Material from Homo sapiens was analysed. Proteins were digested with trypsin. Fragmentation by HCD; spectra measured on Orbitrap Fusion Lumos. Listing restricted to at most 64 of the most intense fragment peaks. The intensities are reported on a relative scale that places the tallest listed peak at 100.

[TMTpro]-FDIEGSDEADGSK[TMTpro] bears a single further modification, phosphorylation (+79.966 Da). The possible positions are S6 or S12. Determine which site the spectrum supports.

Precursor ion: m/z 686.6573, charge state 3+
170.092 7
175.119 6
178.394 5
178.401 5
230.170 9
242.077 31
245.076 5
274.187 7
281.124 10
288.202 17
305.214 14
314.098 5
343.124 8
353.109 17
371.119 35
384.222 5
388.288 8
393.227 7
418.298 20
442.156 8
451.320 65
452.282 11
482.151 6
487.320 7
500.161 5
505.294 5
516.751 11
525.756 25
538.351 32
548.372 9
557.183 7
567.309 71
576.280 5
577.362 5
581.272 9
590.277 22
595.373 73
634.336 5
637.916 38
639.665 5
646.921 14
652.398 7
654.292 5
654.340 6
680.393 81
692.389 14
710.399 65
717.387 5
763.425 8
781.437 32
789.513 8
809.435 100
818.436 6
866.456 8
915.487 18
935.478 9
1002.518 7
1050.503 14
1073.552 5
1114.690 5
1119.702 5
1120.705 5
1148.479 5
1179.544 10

The modification is assigned to S6: [TMTpro]-FDIEGS[Phospho]DEADGSK[TMTpro]. y3 at 595.373, y4 at 710.399 and y5 at 781.437 will fit S6 but will not fit S12.

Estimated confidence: very high
Ions assigned: 451.32 is y1, 538.35 is y2, 595.37 is y3, 710.40 is y4, 781.44 is y5, 452.28 is b1, 567.31 is b2, 680.39 is b3, 809.44 is b4, 866.46 is b5, 1148.48 is b7, 577.36 is y3-H2O, 692.39 is y4-H2O, 763.43 is y5-H2O, 576.28 is y9-H3PO4 2+, 935.48 is b6-H3PO4, 1050.50 is b7-H3PO4, 1179.54 is b8-H3PO4, 652.40 is a3, 245.08 is internal DE, 305.21 is intact tag